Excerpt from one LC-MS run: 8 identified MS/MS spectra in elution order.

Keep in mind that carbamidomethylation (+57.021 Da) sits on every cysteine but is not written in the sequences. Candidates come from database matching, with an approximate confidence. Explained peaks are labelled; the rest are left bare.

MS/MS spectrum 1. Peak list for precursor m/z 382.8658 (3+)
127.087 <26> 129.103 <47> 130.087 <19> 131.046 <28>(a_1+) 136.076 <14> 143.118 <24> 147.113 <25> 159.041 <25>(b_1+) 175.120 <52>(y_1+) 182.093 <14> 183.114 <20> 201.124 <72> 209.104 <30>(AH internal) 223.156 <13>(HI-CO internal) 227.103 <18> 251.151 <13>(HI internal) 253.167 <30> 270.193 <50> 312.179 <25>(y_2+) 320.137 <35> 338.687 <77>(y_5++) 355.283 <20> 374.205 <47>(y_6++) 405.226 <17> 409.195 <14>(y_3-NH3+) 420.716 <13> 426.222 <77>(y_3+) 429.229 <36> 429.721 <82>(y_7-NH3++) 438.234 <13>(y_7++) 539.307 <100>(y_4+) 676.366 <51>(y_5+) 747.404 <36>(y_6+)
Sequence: [Carbamyl]-DLQAHINHR
Certainty: 0.99
Chemical formula: C47H75N19O15

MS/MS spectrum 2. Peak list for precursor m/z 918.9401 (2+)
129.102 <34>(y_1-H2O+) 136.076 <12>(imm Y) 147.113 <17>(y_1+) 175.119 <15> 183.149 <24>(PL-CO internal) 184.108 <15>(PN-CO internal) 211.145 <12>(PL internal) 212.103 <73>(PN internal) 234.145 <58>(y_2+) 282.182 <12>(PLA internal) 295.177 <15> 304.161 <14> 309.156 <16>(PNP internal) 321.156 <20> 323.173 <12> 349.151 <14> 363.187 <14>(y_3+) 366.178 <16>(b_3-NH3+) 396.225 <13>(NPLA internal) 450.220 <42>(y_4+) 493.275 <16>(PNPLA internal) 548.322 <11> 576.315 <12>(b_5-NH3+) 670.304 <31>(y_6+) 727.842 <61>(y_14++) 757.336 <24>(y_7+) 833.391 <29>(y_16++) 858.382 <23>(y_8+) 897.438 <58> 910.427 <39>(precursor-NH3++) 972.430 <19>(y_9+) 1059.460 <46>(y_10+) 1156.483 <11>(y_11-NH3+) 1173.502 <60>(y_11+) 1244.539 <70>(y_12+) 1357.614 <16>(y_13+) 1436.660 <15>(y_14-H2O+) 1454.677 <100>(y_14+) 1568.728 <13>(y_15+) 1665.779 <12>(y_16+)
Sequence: [Carbamyl]-KPNPLANSNTSGYSESK
Certainty: 0.99
Chemical formula: C76H121N23O30

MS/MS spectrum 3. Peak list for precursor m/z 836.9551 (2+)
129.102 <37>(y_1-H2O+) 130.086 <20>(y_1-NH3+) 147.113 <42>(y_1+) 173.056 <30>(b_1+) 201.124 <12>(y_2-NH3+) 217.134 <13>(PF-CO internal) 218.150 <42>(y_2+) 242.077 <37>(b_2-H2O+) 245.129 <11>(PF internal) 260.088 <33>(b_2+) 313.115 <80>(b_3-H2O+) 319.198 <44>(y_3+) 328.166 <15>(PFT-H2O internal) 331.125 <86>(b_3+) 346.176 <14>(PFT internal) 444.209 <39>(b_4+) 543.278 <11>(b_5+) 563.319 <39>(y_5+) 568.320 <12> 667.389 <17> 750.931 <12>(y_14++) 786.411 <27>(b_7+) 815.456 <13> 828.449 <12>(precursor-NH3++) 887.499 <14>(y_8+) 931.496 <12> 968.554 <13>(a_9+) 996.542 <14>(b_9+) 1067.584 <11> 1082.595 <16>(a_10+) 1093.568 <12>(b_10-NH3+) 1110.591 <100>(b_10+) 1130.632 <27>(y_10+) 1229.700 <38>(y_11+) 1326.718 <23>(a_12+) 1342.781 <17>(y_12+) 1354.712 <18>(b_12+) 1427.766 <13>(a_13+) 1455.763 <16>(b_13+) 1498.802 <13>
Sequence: [Carbamyl]-ESAIVSRPLNPFTAK
Certainty: 0.99
Chemical formula: C74H121N21O23

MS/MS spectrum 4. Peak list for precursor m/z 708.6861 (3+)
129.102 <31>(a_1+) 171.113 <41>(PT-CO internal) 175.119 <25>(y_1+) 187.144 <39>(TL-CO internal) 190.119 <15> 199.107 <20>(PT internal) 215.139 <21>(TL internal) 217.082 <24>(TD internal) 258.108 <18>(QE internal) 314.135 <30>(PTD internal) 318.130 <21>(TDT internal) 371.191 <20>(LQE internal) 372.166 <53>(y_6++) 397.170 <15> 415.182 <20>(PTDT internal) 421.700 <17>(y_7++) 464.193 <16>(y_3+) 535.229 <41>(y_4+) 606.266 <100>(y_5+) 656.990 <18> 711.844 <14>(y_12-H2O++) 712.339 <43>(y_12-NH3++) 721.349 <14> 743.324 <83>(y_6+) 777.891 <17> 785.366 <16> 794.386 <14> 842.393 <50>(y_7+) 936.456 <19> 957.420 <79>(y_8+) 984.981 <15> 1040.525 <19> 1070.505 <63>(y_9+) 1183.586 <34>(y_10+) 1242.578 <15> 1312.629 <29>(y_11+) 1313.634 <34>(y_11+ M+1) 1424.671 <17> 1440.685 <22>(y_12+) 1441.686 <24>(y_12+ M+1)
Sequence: [Carbamyl]-LPTDTLQELLDVHAACER
Certainty: 0.99
Chemical formula: C89H146N26O32S

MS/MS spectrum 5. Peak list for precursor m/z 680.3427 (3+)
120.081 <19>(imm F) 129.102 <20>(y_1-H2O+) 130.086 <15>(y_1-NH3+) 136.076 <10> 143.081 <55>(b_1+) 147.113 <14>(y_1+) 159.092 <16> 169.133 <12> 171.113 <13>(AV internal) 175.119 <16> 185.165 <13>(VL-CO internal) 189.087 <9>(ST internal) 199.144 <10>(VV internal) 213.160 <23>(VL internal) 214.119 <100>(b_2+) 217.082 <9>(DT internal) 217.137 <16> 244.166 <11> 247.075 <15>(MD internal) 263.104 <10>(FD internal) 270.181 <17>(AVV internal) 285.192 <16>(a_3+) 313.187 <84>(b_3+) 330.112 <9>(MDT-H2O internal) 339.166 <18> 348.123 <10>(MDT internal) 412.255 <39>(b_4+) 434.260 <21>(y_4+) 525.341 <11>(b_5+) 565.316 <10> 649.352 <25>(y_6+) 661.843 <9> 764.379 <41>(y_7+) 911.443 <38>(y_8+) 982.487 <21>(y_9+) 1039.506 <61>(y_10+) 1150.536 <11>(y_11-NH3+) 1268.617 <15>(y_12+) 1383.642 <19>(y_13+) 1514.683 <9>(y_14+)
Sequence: [Carbamyl]-VAVVLMDTQGAFDSQSTVK
Certainty: 0.99
Chemical formula: C87H143N23O31S

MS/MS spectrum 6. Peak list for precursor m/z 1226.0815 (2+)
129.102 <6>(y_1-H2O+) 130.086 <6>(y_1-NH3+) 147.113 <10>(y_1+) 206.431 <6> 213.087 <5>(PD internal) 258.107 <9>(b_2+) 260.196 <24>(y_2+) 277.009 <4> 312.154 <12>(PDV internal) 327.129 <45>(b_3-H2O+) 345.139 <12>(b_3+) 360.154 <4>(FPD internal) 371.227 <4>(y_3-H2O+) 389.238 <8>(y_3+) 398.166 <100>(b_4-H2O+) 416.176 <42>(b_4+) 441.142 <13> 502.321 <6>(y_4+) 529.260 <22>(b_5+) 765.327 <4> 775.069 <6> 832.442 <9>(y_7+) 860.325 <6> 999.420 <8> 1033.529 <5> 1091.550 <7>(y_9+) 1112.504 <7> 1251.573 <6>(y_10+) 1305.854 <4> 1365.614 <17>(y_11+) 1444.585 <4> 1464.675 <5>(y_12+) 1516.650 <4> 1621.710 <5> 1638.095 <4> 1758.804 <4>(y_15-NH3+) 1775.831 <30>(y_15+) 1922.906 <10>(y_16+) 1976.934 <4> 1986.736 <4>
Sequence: [Carbamyl]-DVSALFPDVVNCMQTDNLELK
Certainty: 0.99
Chemical formula: C104H167N27O37S2

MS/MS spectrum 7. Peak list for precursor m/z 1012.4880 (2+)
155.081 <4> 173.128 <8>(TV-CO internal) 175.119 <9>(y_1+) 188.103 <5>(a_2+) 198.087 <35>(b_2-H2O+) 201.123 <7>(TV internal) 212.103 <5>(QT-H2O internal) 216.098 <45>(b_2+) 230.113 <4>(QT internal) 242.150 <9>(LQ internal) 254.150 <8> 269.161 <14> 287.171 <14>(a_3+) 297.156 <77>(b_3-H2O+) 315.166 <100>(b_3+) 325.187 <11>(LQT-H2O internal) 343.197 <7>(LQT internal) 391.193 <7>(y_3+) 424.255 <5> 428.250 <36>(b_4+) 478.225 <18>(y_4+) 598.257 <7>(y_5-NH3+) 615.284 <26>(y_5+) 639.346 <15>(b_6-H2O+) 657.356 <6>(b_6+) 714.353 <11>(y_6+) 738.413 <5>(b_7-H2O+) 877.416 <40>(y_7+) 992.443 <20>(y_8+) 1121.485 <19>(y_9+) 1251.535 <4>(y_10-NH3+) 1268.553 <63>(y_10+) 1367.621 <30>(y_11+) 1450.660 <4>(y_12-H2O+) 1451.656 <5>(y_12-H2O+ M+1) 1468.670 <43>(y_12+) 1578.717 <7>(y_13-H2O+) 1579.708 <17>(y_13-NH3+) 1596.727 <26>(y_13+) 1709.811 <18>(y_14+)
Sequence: [Carbamyl]-ATVLQTVFEDYVHSSER
Certainty: 0.99
Chemical formula: C88H134N24O31

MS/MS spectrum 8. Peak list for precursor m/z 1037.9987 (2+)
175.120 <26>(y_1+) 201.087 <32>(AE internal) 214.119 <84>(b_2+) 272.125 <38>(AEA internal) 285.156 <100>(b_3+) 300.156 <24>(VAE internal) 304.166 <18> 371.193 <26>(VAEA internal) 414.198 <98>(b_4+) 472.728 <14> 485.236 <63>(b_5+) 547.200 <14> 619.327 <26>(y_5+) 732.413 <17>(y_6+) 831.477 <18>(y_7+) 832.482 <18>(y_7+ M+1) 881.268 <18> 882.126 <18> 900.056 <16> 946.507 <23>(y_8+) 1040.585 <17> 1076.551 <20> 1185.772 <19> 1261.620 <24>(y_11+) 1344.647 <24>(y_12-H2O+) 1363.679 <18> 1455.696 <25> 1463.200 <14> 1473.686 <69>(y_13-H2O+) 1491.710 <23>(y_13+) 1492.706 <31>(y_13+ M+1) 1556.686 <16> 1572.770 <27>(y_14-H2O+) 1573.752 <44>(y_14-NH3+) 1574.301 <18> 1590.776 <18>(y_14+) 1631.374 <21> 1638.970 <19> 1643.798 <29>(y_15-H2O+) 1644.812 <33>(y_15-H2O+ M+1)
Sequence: [Carbamyl]-AVAEAVETGEEDVIMEALR
Certainty: 0.99
Chemical formula: C86H143N23O34S

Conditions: The sample is from Homo sapiens. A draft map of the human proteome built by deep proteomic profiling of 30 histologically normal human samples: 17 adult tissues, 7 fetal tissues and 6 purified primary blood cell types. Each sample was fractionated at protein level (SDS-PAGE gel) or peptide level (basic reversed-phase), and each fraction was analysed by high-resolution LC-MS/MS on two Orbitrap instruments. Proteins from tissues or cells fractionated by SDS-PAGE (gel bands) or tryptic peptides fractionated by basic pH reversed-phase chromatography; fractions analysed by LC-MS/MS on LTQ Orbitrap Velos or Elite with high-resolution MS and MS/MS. Experimental condition: clinical group: histologically normal; time: adult; material: CD4+ T cells; extract: basic reversed-phase peptide fractionation; method: basic reversed-phase fractionation, LTQ Orbitrap Elite; fraction: 19. Enzymatic digestion was performed using trypsin. Which fragmentation method? HCD.